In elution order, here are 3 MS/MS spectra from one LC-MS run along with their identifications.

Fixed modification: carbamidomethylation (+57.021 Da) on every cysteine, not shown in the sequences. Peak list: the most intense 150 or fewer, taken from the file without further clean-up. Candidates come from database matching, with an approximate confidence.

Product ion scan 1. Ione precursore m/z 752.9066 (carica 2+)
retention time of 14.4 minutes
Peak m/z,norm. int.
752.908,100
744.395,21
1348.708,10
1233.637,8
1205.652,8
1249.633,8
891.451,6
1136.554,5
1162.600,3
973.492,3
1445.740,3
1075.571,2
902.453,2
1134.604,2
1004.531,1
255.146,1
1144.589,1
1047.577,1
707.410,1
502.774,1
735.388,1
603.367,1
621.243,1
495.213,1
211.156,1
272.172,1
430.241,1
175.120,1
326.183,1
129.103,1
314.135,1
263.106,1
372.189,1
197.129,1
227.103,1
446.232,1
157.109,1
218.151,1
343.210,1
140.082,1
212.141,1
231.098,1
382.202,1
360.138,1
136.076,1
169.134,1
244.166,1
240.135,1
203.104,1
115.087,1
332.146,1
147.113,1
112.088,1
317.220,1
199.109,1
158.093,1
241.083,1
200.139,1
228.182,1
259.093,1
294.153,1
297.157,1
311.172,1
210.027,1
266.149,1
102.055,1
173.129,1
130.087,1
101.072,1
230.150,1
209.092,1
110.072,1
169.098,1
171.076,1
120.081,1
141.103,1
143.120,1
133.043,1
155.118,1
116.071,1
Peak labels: 175.120 y1 | 272.172 y2 | 343.210 y3 | 430.241 y4 | 902.453 y8 | 973.492 y9 | 1136.554 y10 | 1249.633 y11 | 1348.708 y12 | 603.367 b5 | 382.202 b6 2+ | 891.451 b7 | 446.232 b7 2+ | 1004.531 b8 | 502.774 b8 2+ | 1075.571 b9 | 1162.600 b10 | 1233.637 b11 | 157.109 y1-H2O | 158.093 y1-NH3 | 255.146 y2-NH3 | 326.183 y3-NH3 | 1144.589 b10-H2O | 228.182 a2 | 1047.577 a9 | 1134.604 a10 | 1205.652 a11 | 744.395 precursor-NH3 2+ | 752.908 precursor 2+ | 141.103 int AP-CO | 169.098 int AP | 101.072 immonium Q | 112.088 immonium R-NH3 | 133.043 immonium C(cam) | 136.076 immonium Y
Putative IDs:
1. RVLYACQLASAPR: 99%
Chemical formula: C65H109N21O18S
Explained intensity: 95%
Measured neutral mass: 1503.799 Da

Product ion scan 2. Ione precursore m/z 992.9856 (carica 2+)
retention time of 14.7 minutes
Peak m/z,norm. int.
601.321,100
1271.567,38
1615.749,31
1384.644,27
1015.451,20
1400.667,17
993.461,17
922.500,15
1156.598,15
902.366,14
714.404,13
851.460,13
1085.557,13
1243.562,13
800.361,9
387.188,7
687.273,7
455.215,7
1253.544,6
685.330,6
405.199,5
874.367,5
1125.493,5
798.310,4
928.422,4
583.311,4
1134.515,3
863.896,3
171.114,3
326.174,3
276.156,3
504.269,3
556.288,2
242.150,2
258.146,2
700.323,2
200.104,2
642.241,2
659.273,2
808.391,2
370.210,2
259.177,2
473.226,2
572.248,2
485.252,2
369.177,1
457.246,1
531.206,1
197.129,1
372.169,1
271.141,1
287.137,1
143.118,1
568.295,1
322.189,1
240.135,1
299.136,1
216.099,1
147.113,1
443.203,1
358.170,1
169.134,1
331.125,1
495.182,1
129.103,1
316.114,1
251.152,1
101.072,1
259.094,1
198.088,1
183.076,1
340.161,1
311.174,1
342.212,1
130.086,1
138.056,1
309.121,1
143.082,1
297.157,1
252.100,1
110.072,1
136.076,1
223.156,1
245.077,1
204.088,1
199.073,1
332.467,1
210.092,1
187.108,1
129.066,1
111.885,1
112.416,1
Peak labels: 147.113 y1 | 276.156 y2 | 405.199 y3 | 504.269 y4 | 601.321 y5 | 714.404 y6 | 851.460 y7 | 922.500 y8 | 1085.557 y9 | 1156.598 y10 | 1400.667 y12 | 1615.749 y14 | 808.391 y14 2+ | 171.114 b2 | 242.150 b3 | 370.210 b4 | 457.246 b5 | 700.323 b7 | 1134.515 b11 | 1271.567 b12 | 1384.644 b13 | 129.103 y1-H2O | 130.086 y1-NH3 | 258.146 y2-H2O | 387.188 y3-H2O | 583.311 y5-H2O | 863.896 y15-NH3 2+ | 1253.544 b12-H2O | 143.118 a2 | 342.212 a4 | 143.082 int AA | 169.134 int PV-CO | 197.129 int PV | 198.088 int QS-H2O | 200.104 int AQ | 216.099 int QS | 223.156 int HI-CO | 245.077 int DE | 251.152 int HI | 259.094 int EE | 271.141 int AAQ | 287.137 int AQS | 316.114 int DEA | 322.189 int AHI | 326.174 int PVE | 331.125 int SQD | 358.170 int AAQS | 372.169 int YAH | 443.203 int AYAH | 455.215 int PVEE | 485.252 int YAHI | 101.072 immonium Q | 110.072 immonium H | 136.076 immonium Y
Putative IDs:
1. VAAQSQDEAYAHIPVEEK: 99%
Chemical formula: C86H133N23O31
Explained intensity: 74%
Measured neutral mass: 1983.957 Da

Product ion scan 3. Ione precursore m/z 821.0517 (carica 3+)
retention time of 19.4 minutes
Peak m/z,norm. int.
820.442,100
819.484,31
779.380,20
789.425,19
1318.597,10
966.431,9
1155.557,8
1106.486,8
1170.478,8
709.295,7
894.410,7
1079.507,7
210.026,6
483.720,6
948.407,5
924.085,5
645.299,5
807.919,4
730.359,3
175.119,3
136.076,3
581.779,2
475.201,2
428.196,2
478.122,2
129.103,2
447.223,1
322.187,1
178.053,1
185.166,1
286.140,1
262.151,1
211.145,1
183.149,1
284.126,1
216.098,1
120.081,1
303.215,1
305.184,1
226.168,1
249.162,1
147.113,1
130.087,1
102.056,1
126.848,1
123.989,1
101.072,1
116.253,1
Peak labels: 175.119 y1 | 262.151 y2 | 779.380 y7 | 894.410 y8 | 1170.478 y10 | 966.431 b8 | 483.720 b8 2+ | 1079.507 b9 | 1106.486 y10-CH4SO | 948.407 b8-H2O | 475.201 b8-NH3 2+ | 102.056 a1 | 101.072 immonium Q | 120.081 immonium F
Putative IDs:
1. EHDQTLNQLLVEM(ox)DGFNQASR: 90%
Chemical formula: C102H161N31O38S
Explained intensity: 26%
Measured neutral mass: 2460.133 Da

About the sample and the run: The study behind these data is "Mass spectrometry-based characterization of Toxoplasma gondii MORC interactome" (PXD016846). The study covers Toxoplasma gondii RH and Toxoplasma gondii PRU. The study asks which proteins bind the Toxoplasma gondii MORC protein, a transcriptional repressor of sexual commitment. HA-Flag-tagged MORC was affinity purified from tachyzoites of two strains (RH and Pru, both lacking ku80), and the co-purified proteins were separated by gel and identified by tandem mass spectrometry. Anti-FLAG M2 affinity purification of HA-Flag-MORC from parasite extracts, FLAG peptide elution, optional Superose 6 size exclusion, gel bands excised, in-gel trypsin digestion, nanoLC C18 25-min gradient, Orbitrap Velos Pro (RH) or Q Exactive Plus (Pru) MS/MS. Experimental condition: genotype: HA-Flag-tagged MORC, ku80 knockout; material: parasite cell extract, affinity purified eluate gel band; treatment: anti-FLAG pull-down of MORC. Digestion protease: trypsin.